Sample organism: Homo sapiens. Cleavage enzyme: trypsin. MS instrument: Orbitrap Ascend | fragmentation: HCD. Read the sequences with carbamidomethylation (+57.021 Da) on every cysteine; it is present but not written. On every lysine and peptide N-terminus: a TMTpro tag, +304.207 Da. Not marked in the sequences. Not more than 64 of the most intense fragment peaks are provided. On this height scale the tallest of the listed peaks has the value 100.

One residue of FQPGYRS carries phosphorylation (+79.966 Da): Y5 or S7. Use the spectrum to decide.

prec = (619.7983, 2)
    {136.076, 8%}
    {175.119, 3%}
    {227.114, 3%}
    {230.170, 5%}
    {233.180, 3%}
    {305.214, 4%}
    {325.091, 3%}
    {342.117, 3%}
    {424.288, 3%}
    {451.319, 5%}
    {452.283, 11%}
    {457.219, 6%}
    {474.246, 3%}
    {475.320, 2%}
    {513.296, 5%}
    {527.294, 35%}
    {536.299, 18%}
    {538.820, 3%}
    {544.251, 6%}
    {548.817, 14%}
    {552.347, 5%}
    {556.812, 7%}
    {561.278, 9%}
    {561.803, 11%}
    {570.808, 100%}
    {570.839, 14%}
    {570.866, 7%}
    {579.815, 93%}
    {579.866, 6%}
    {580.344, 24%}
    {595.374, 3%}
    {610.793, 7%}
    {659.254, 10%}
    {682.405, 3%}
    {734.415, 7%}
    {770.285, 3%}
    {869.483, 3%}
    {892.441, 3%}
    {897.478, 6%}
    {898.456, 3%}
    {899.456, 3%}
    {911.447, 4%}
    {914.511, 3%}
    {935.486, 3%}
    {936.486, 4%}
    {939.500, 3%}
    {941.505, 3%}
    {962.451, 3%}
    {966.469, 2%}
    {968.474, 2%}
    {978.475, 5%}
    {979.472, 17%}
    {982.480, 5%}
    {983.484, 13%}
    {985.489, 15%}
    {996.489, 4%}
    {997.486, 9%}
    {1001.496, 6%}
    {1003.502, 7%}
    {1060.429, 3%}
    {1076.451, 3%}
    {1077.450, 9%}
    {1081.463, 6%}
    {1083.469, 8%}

Judged by y2 at 342.117, b6++ at 527.294 and b5 at 897.478, the fit is to S7 and not to Y5. The modification is on S7: FQPGYRS(ph).

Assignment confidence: 0.95
Explained peaks:
  136.076 immonium Y
  305.214 cleaved tag
  325.091 y2-NH3
  342.117 y2
  424.288 a1
  452.283 b1
  474.246 int PGYR
  527.294 b6++
  552.347 a2
  561.278 y5-H3PO4
  570.808 p-H3PO4++
  580.344 b2
  610.793 p-H2O++
  659.254 y5
  734.415 b4
  770.285 y6-NH3
  869.483 a5
  897.478 b5